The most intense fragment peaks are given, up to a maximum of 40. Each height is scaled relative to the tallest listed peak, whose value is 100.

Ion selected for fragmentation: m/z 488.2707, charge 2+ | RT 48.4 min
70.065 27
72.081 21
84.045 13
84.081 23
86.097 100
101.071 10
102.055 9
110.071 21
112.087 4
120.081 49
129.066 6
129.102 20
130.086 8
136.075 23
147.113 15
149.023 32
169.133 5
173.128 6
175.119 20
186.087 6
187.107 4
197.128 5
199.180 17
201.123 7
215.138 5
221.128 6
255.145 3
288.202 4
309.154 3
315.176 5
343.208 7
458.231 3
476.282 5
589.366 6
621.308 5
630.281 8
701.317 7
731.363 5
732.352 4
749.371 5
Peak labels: y1 +R = 175.12; y5 = 621.31; y6 +Q = 749.37; y6-NH3 = 732.35; a2 = 199.18; immonium Q-NH3 = 84.05; immonium L/I = 86.10; immonium Q = 101.07; immonium R-NH3 = 112.09; immonium F = 120.08
Proposed sequence: LLQFNQGR
Confidence: 60%

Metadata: Source species: Schistosoma mansoni. Conditions of this sample: material: male posterior third (back end); time: adult, 45 days after mouse infection; sex: male. The peptides come from proteins digested with trypsin.